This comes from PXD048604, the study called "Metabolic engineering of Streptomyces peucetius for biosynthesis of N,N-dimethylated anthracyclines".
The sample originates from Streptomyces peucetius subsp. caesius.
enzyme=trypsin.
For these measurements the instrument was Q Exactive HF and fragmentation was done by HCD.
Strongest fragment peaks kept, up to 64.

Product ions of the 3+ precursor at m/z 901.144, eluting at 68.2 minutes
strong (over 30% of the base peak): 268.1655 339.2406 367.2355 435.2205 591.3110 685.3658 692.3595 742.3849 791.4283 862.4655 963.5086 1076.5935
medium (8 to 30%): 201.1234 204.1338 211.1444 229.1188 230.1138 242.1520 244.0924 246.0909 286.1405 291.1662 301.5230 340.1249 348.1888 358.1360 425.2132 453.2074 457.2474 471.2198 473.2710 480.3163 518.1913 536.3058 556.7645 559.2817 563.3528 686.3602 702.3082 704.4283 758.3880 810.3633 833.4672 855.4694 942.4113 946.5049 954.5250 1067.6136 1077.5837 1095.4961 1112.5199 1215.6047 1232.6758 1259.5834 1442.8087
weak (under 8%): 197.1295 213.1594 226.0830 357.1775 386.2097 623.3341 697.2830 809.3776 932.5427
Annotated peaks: 201.1234 [internal VT] | 204.1338 [y2] | 211.1444 [internal PL] | 213.1594 [internal VL] | 226.0830 [b2-H2O] | 229.1188 [internal DI] | 242.1520 [internal LQ] | 244.0924 [b2] | 268.1655 [internal PLG] | 286.1405 [internal DVA] | 291.1662 [y3] | 340.1249 [b3-H2O] | 348.1888 [y4] | 357.1775 [internal LQD] | 358.1360 [b3] | 367.2355 [internal PLGV] | 435.2205 [y5] | 453.2074 [b4-H2O] | 471.2198 [b4] | 480.3163 [internal PLGVL] | 591.3110 [y7] | 692.3595 [y8] | 697.2830 [b6-NH3] | 791.4283 [y9] | 809.3776 [b7-H2O] | 810.3633 [b7-NH3] | 862.4655 [y10] | 942.4113 [b8] | 963.5086 [y11] | 1076.5935 [y12] | 1095.4961 [b10-NH3] | 1112.5199 [b10] | 1232.6758 [y14] | 1259.5834 [b11] | 1442.8087 [y16]
Suggested sequence: ENNLQDIDVAFPLGVLTAVTGVSGSGK
Reliability: secure, 99%
PTMs: none
Chemical formula: C118H193N31O41
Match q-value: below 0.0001
Protein match: UvrABC system protein A (uvrA, A0ABY6I6B4)
Residues: 626-652
Taxon: Streptomyces peucetius
Measured neutral mass: 2700.410 Da